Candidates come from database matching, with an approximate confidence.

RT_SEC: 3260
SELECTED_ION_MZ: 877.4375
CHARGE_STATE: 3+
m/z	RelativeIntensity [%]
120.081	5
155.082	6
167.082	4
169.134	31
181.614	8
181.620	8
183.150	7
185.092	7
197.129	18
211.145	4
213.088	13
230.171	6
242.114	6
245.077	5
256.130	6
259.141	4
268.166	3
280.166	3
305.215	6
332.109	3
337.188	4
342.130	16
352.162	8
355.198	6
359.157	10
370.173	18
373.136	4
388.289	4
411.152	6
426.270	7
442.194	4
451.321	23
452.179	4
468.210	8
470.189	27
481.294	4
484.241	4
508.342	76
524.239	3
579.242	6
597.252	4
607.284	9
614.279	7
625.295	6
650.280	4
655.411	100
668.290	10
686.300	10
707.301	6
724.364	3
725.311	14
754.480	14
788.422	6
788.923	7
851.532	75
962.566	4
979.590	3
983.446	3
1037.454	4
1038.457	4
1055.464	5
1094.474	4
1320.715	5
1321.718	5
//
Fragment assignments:
655.411,y3
508.342,y2
851.532,y5
169.134,int. PV-CO
470.189,int. PDEQ
451.321,y1
197.129,int. PV
370.173,int. PGSQ
342.130,int. PDE
754.480,y4
213.088,int. PD
686.300,b7
668.290,b7-H2O
468.210,int. PGTPD
788.923,y12++ isotope
426.270,y5++
185.092,int. SP
183.150,int. PL-CO
155.082,int. PG
256.130,int. PGT
355.198,int. SPLG
242.114,int. GSP
788.422,y12++
411.152,b4-H2O
305.215,whole tag
120.081,imm. F
1321.718,y9 isotope
1320.715,y9
1055.464,b11
245.077,b2
1038.457,b11-H2O isotope
1037.454,b11-H2O
211.145,int. PL
373.136,int. DEQ
167.082,int. SP-H2O
962.566,y6-NH3
597.252,int. PGTPDE
524.239,b5-H2O
268.166,int. PLG
332.109,b3
979.590,y6
Best match: EDSPLGSPGSQPGTPDEQPVFGK[+304.2071]
Estimated probability: 98%
PTMs: a TMTpro tag on K23 | Theoretical neutral mass: 2629.2832 Da | Mass error: +2.8 ppm | Backbone bonds with an ion: 11 of 22 | Source protein: Ermin (Ermn, Q5EBJ4) | Location: 221-243 | Species: Mus musculus | Precursor neutral mass: 2629.291 Da | Stretches of unproven order: E1-D2, P4-S7, P8-Q11, P12-T14, P15-E17

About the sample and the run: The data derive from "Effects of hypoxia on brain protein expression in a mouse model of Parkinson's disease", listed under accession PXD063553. Taxonomy: Mus musculus. The study tests whether chronic continuous hypoxia (11% oxygen) prevents neurodegeneration in a mouse Parkinson's disease model made by intrastriatal injection of alpha-synuclein preformed fibrils, with alpha-synuclein monomer as the control. Substantia nigra proteomes and phosphoproteomes from four groups (monomer or fibril injection, each under normoxia or hypoxia) were quantified by TMTpro multiplexing. The digesting enzyme was trypsin. How were the ions fragmented? By HCD.